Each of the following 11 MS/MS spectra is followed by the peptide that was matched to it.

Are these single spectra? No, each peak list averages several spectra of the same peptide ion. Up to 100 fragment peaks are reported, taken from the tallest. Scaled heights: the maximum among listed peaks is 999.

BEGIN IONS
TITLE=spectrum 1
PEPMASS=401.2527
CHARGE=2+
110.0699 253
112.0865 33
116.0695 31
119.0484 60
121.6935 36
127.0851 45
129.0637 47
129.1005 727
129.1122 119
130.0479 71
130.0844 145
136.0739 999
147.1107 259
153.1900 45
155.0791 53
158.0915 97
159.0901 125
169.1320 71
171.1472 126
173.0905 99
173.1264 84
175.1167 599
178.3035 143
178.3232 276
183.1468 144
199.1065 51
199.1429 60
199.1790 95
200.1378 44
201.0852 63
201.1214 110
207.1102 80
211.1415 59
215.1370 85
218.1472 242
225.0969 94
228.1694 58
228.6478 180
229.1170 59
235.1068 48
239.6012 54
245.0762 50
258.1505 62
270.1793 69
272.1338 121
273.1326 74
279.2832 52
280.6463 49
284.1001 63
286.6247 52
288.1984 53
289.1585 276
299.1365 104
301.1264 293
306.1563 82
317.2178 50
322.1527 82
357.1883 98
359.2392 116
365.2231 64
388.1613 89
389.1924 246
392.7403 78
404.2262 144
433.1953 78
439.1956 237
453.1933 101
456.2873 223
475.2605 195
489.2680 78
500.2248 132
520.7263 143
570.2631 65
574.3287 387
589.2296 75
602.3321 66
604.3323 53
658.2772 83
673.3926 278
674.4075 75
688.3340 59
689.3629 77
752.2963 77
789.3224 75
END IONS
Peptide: KVVAWAK
ID confidence: confident
Modifications: none
Share of listed intensity explained: 27%
Organism: Escherichia coli
Order taken from the database: none
Peak annotations:
  129.1005 y1-H2O
  130.0844 y1-NH3
  147.1107 y1
  159.0901 immonium W
  200.1378 y2-H2O
  201.1214 y2-NH3
  211.1415 b2-NH3
  218.1472 y2
  228.1694 b2
  392.7403 precursor-NH3++
  404.2262 y3
  475.2605 y4
  574.3287 y5
  673.3926 y6
  674.4075 y6 isotope

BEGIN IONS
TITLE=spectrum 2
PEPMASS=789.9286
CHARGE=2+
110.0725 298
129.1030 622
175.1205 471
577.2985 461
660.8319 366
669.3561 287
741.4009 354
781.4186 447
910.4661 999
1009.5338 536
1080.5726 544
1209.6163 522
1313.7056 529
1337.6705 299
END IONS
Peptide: KLQEAVSFVHQHR
ID confidence: confident
Modifications: none
Share of listed intensity explained: 73%
Organism: Escherichia coli
Order taken from the database: K1-L2, S7-V9, H10-H12
Peak annotations:
  110.0725 immonium H
  175.1205 y1
  577.2985 y4
  660.8319 y11-NH3++
  781.4186 precursor-NH3++
  910.4661 y7
  1009.5338 y8
  1080.5726 y9
  1209.6163 y10
  1337.6705 y11

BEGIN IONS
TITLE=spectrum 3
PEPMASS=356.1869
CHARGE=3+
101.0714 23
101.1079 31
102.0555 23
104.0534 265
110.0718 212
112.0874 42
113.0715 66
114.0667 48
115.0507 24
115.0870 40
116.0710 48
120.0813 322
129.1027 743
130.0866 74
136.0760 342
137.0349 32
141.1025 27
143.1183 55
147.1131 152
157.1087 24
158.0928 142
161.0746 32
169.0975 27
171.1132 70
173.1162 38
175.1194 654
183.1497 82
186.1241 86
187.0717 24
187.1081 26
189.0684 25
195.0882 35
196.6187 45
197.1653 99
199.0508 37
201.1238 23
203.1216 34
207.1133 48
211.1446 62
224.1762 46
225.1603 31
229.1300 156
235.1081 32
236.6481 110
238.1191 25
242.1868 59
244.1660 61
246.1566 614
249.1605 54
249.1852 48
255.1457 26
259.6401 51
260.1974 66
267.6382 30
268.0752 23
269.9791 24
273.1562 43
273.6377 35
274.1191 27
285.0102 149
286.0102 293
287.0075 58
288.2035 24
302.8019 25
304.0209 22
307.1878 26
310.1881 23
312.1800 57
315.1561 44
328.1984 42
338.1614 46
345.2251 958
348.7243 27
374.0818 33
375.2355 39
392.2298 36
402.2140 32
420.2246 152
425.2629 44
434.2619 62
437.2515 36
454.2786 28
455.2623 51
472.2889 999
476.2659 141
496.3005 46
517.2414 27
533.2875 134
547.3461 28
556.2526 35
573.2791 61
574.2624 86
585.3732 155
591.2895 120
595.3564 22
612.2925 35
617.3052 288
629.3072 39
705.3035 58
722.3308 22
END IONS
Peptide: KGSFNGMVAR
ID confidence: confident
Modifications: none
Share of listed intensity explained: 45%
Organism: Escherichia coli
Order taken from the database: K1-G2
Peak annotations:
  101.1079 a1
  104.0534 immonium M
  112.0874 immonium R-NH3
  120.0813 immonium F
  143.1183 int(VA-CO)
  157.1087 y1-H2O
  158.0928 y1-NH3
  161.0746 int(GM-CO)
  169.0975 b2-NH3
  171.1132 int(VA)
  173.1162 y3++
  175.1194 y1
  186.1241 b2
  189.0684 int(GM)
  207.1133 int(SF-CO)
  229.1300 y2-NH3
  235.1081 int(SF)
  246.1566 y2
  255.1457 b3-H2O
  267.6382 b5++
  273.1562 b3
  328.1984 y3-NH3
  345.2251 y3
  392.2298 a4
  402.2140 b4-H2O
  420.2246 b4
  476.2659 y4
  517.2414 b5-NH3
  533.2875 y5
  573.2791 b6-H2O
  574.2624 b6-NH3
  591.2895 b6
  705.3035 b7-NH3
  722.3308 b7

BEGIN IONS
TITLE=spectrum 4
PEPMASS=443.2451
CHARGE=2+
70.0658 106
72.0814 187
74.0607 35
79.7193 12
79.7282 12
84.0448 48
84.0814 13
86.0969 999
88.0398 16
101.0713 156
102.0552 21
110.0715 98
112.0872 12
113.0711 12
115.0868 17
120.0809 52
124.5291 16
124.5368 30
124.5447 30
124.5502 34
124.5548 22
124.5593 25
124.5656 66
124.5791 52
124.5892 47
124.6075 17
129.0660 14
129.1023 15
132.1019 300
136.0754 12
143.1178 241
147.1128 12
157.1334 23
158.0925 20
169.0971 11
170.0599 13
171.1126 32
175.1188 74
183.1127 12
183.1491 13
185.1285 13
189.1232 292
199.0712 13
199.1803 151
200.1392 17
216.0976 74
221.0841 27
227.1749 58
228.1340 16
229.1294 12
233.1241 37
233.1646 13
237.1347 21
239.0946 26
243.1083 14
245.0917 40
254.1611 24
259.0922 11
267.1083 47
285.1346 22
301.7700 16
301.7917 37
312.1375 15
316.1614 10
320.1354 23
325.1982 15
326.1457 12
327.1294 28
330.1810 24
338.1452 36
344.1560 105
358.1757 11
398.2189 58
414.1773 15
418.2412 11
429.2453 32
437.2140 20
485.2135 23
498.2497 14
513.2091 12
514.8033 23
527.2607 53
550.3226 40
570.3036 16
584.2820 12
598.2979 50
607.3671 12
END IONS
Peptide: LFHEAVGL
ID confidence: confident
Modifications: none
Share of listed intensity explained: 53%
Organism: Escherichia coli
Order taken from the database: L1-H3
Peak annotations:
  72.0814 immonium V
  84.0448 immonium E-H2O
  86.0969 immonium L/I
  102.0552 immonium E
  110.0715 immonium H
  120.0809 immonium F
  132.1019 y1
  171.1126 y2-H2O
  189.1232 y2
  228.1340 int(AVG)
  233.1646 a2
  267.1083 int(HE)
  285.1346 int(FH)
  320.1354 int(HEA-H2O)
  338.1452 int(HEA)
  398.2189 b3
  414.1773 int(FHE)
  437.2140 int(HEAV)
  485.2135 int(FHEA)
  527.2607 b4
  570.3036 a5
  598.2979 b5

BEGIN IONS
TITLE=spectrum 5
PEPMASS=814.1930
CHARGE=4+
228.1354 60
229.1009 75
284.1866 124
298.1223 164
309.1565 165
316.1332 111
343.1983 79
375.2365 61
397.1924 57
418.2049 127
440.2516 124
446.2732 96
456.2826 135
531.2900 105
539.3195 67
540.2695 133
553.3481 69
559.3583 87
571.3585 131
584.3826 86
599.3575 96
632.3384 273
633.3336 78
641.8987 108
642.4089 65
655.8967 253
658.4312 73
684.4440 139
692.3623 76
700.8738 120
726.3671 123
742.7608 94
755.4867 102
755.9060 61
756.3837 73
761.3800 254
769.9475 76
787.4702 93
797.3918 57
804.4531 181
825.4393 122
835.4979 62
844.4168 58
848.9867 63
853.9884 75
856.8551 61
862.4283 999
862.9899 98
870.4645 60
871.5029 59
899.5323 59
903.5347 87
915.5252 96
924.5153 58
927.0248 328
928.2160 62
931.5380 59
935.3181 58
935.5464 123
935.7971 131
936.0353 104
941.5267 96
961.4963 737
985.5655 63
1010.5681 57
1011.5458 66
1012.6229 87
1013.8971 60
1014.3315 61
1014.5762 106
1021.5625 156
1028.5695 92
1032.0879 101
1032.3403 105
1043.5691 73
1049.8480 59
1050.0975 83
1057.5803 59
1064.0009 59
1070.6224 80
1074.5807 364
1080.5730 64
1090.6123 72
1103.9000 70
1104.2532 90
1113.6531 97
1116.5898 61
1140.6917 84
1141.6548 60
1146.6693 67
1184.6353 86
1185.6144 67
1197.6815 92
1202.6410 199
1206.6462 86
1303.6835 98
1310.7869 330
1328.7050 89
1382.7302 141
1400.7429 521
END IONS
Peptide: KVDIKPFAIQGLPMSVQ(deam)PTQLVTETLNER
ID confidence: confident
Modifications: deamidation on Q17
Share of listed intensity explained: 54%
Organism: Escherichia coli
Order taken from the database: K1-D3, P6-A8, Q10-G11, P13-M14, S15-V16, N27-R29
Peak annotations:
  228.1354 int(LN)
  229.1009 int(PM)
  298.1223 int(PMS-H2O)
  316.1332 int(PMS)
  343.1983 b3
  418.2049 y3
  440.2516 int(PTQL)
  456.2826 b4
  531.2900 y4
  539.3195 int(PTQLV)
  584.3826 b5
  599.3575 b11++
  632.3384 y5
  633.3336 y5 isotope
  655.8967 b12++
  692.3623 y12-NH3++
  700.8738 y12++
  756.3837 y13-H2O++
  761.3800 y6
  769.9475 b14++
  804.4531 b15-H2O++
  844.4168 y7-H2O
  853.9884 b16-H2O++
  862.4283 y7
  862.9899 b16++
  899.5323 b8
  961.4963 y8
  1012.6229 b9
  1074.5807 y9
  1184.6353 y10-H2O
  1185.6144 y10-NH3
  1202.6410 y10
  1303.6835 y11
  1310.7869 b12
  1382.7302 y12-H2O
  1400.7429 y12

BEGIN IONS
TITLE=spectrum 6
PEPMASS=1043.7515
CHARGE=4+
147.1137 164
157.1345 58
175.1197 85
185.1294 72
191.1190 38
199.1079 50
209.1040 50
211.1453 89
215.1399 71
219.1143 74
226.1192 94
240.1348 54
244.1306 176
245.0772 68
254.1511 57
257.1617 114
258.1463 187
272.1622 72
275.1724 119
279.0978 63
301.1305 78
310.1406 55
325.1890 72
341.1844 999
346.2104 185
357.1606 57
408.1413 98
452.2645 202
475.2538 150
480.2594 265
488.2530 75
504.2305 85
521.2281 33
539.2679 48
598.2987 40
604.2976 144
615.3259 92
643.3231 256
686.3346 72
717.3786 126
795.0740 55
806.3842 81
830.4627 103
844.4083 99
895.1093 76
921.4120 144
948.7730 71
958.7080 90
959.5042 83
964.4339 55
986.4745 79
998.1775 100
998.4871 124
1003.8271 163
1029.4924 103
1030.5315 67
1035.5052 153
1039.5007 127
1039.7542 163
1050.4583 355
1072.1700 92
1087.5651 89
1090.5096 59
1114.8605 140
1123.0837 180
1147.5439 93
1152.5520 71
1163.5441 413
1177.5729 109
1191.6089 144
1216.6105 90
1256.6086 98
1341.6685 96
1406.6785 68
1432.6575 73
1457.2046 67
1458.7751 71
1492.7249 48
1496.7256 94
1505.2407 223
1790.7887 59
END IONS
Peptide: LASAHYYDELPTEGNEHGQAFRDIQLEQELLEEAQK
ID confidence: confident
Modifications: none
Share of listed intensity explained: 61%
Order taken from the database: L1-A2, A4-H5, P11-E13, G14-E16, G18-L26
Peak annotations:
  147.1137 y1
  157.1345 a2
  185.1294 b2
  191.1190 int(AF-CO)
  199.1079 int(PT)
  209.1040 int(AH)
  211.1453 int(LP)
  219.1143 int(AF)
  245.0772 int(DE)
  254.1511 b3-H2O
  257.1617 y2-H2O
  258.1463 y2-NH3
  272.1622 b3
  275.1724 y2
  279.0978 int(YD)
  301.1305 int(HY)
  325.1890 b4-H2O
  346.2104 y3
  408.1413 int(YDE)
  452.2645 a5
  475.2538 y4
  480.2594 b5
  521.2281 int(YDEL)
  604.2976 y5
  615.3259 a6
  643.3231 b6
  717.3786 y6
  806.3842 b7
  830.4627 y7
  921.4120 b8
  959.5042 y8
  964.4339 b17++
  1003.8271 y26+++
  1039.5007 precursor-NH3++++
  1039.7542 precursor-NH3++++ isotope
  1050.4583 b9
  1087.5651 y9
  1114.8605 b29+++
  1123.0837 y19++
  1152.5520 b30+++
  1163.5441 b10
  1191.6089 y20++
  1216.6105 y10
  1341.6685 y23++
  1496.7256 y26-NH3++
  1505.2407 y26++
  1790.7887 b16

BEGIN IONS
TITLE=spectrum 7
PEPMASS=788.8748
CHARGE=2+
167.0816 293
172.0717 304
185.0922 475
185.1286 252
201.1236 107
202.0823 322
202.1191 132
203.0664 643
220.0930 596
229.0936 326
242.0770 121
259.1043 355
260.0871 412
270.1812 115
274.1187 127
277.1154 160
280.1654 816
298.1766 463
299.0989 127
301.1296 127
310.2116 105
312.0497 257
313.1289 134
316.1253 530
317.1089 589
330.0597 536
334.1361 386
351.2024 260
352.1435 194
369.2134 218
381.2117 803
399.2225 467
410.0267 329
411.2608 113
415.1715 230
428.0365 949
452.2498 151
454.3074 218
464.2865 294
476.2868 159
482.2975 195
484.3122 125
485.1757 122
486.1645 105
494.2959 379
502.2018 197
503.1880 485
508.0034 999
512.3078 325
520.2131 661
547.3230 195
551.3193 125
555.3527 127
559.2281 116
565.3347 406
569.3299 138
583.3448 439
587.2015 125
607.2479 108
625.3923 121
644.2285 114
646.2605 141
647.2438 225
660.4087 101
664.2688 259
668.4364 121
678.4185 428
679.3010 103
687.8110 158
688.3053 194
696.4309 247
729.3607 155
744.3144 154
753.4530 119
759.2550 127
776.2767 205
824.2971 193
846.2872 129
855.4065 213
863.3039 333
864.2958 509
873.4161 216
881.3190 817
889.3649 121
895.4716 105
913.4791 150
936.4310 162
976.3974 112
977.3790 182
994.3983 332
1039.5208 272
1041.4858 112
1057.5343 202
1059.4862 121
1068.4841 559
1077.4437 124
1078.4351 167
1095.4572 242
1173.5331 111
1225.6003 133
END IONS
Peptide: LAPSLTLGC(cam)GSWGGNS
ID confidence: confident
Modifications: carbamidomethylation on C9
Share of listed intensity explained: 64%
Organism: Escherichia coli
Order taken from the database: L1-A2, P3-S4, N15-S16
Peak annotations:
  167.0816 int(PS-H2O)
  172.0717 int(GN)
  185.0922 int(PS)
  185.1286 b2
  201.1236 int(SL)
  202.0823 y2-H2O
  203.0664 y2-NH3
  220.0930 y2
  229.0936 int(GGN)
  259.1043 y3-H2O
  260.0871 y3-NH3
  274.1187 int(SW)
  277.1154 y3
  280.1654 int(PSL-H2O)
  298.1766 int(PSL)
  301.1296 int(WGG)
  316.1253 y4-H2O
  317.1089 y4-NH3
  334.1361 y4
  351.2024 b4-H2O
  369.2134 b4
  399.2225 int(PSLT)
  415.1715 int(WGGN)
  454.3074 a5
  464.2865 b5-H2O
  482.2975 b5
  502.2018 y5-H2O
  503.1880 y5-NH3
  512.3078 int(PSLTL)
  520.2131 y5
  555.3527 a6
  565.3347 b6-H2O
  569.3299 int(PSLTLG)
  583.3448 b6
  607.2479 y6
  646.2605 y7-H2O
  647.2438 y7-NH3
  664.2688 y7
  668.4364 a7
  678.4185 b7-H2O
  696.4309 b7
  753.4530 b8
  824.2971 y8
  863.3039 y9-H2O
  864.2958 y9-NH3
  881.3190 y9
  895.4716 b9-H2O
  913.4791 b9
  976.3974 y10-H2O
  977.3790 y10-NH3
  994.3983 y10
  1039.5208 b11-H2O
  1057.5343 b11
  1077.4437 y11-H2O
  1078.4351 y11-NH3
  1095.4572 y11
  1225.6003 b12-H2O

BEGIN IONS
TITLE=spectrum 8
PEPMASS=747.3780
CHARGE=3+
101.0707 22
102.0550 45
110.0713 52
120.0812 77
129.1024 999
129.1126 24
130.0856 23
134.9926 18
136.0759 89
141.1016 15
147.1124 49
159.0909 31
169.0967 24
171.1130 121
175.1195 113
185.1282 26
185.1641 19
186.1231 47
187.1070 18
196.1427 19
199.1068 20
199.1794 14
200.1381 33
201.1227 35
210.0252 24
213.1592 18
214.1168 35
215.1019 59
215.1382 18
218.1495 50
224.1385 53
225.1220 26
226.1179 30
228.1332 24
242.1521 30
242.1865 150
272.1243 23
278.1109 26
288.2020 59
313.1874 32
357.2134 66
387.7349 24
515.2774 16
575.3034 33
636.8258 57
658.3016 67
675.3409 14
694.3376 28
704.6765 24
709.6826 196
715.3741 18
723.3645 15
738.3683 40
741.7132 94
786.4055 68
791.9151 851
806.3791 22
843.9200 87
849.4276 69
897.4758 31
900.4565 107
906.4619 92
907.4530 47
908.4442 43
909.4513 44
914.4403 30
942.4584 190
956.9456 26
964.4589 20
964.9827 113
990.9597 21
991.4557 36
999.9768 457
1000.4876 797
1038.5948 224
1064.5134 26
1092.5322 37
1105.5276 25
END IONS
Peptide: LKDGEDPGYTLYDLSERLR
ID confidence: fairly confident
Modifications: none
Share of listed intensity explained: 50%
Order taken from the database: G4-E5, P7-R17
Peak annotations:
  102.0550 immonium E
  129.1126 immonium R
  136.0759 immonium Y
  175.1195 y1
  199.1068 b4-NH3++
  242.1865 b2
  288.2020 y2
  357.2134 b3
  658.3016 b6
  709.6826 y18+++
  741.7132 precursor-NH3+++
  791.9151 y13++
  849.4276 y14++
  942.4584 y16++
  990.9597 y17-H2O++
  991.4557 y17-NH3++
  999.9768 y17++
  1000.4876 y17++ isotope

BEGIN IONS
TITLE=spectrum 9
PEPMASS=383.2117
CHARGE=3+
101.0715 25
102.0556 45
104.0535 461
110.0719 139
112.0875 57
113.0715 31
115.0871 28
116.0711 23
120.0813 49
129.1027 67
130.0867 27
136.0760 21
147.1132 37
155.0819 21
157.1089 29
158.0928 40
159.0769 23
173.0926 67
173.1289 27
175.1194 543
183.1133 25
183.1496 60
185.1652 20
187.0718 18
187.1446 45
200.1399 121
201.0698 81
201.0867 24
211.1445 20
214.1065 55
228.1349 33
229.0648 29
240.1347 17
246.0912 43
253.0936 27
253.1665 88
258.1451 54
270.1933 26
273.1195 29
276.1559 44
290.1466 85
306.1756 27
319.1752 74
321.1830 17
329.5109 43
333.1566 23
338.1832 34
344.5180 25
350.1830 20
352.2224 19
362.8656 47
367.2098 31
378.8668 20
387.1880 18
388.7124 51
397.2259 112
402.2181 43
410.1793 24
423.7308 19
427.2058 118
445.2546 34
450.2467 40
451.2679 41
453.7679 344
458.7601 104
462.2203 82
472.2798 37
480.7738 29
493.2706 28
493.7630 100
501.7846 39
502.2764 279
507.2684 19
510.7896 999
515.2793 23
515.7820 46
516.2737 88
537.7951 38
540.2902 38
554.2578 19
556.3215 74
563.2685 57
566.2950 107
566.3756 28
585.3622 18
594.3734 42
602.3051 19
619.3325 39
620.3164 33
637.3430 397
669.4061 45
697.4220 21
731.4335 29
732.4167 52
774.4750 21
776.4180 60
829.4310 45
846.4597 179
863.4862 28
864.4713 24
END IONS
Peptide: KTLELTGEEK
ID confidence: fairly confident
Modifications: none
Share of listed intensity explained: 7%
Order taken from the database: K1-E4, G7-E8
Peak annotations:
  102.0556 immonium E
  129.1027 y1-H2O
  130.0867 y1-NH3
  147.1132 y1
  258.1451 y2-H2O
  276.1559 y2
  387.1880 y3-H2O
  462.2203 y4
  472.2798 b4
  563.2685 y5
  585.3622 b5

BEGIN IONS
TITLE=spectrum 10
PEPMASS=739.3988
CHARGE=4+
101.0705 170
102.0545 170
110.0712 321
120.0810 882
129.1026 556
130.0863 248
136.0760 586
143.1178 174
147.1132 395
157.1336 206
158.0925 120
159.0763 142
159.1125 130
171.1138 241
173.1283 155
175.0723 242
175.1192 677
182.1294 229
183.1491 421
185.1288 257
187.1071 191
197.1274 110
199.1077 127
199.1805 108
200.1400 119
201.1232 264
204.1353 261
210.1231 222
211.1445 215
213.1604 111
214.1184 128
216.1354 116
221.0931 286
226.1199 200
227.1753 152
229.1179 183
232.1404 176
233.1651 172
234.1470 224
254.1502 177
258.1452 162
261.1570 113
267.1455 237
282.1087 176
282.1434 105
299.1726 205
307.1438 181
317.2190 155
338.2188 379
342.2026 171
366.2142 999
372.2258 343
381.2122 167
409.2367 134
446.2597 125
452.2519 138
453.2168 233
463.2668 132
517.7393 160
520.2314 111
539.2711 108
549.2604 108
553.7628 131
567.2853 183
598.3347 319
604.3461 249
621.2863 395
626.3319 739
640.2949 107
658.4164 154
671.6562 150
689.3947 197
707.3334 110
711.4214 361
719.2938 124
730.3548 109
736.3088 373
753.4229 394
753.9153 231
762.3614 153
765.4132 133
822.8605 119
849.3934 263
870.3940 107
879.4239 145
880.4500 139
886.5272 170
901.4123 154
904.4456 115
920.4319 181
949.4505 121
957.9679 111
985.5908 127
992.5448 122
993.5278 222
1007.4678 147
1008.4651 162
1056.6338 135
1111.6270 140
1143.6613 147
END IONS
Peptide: LANKPGVHIYNLGAGVGNSVLDVVN(deam)AFSK
ID confidence: confident
Modifications: deamidation on N25
Share of listed intensity explained: 31%
Organism: Escherichia coli
Order taken from the database: L1-A2, K4-H8, I9-N11, L12-G13, V16-V20
Peak annotations:
  110.0712 immonium H
  120.0810 immonium F
  129.1026 y1-H2O
  130.0863 y1-NH3
  136.0760 immonium Y
  147.1132 y1
  157.1336 a2
  185.1288 b2
  214.1184 int(GVG)
  216.1354 y2-H2O
  234.1470 y2
  254.1502 b5-NH3++
  282.1434 b3-NH3
  299.1726 b3
  381.2122 y3
  409.2367 b8++
  452.2519 y4
  549.2604 y5-H2O
  567.2853 y5
  604.3461 b11++
  689.3947 b13++
  753.4229 b15++
  753.9153 y15++
  765.4132 y7
  880.4500 y8
  993.5278 y9

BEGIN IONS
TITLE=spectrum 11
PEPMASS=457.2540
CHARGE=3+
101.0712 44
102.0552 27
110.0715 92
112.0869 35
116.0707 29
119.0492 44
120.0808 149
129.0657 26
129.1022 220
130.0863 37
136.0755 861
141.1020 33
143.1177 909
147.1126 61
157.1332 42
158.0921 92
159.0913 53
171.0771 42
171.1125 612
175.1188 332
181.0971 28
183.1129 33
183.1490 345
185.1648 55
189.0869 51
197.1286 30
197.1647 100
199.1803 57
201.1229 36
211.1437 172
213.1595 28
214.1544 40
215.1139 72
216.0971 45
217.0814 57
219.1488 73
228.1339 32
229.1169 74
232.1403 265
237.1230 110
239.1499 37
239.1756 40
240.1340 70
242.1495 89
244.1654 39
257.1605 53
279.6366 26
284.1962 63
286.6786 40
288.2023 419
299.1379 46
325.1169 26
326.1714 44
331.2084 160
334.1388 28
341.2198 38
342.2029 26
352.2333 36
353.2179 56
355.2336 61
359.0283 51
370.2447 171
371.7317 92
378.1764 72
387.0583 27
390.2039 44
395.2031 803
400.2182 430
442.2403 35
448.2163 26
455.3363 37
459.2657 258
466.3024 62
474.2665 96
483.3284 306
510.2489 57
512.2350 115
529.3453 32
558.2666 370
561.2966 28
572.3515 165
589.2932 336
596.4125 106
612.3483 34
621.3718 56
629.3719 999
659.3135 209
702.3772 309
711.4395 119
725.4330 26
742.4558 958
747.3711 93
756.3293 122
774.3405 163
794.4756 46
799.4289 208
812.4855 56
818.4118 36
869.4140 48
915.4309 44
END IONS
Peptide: KQILLDTYYGR
ID confidence: confident
Modifications: none
Share of listed intensity explained: 35%
Organism: Escherichia coli
Order taken from the database: K1-Q2
Peak annotations:
  101.0712 immonium Q
  112.0869 immonium R-NH3
  120.0808 b2-H2O++
  136.0755 immonium Y
  158.0921 y1-NH3
  175.1188 y1
  215.1139 y2-NH3
  232.1403 y2
  239.1499 b2-H2O
  240.1340 b2-NH3
  257.1605 b2
  279.6366 y4++
  342.2029 int(LLD)
  352.2333 b3-H2O
  353.2179 b3-NH3
  355.2336 int(QIL)
  370.2447 b3
  378.1764 y3-NH3
  395.2031 y3
  455.3363 a4
  466.3024 b4-NH3
  483.3284 b4
  558.2666 y4
  561.2966 b9-NH3++
  596.4125 b5
  659.3135 y5
  711.4395 b6
  756.3293 y6-H2O
  774.3405 y6
  794.4756 b7-H2O
  812.4855 b7
  869.4140 y7-H2O

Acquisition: The biological material was derived from Escherichia coli. Fragmentation was done with HCD.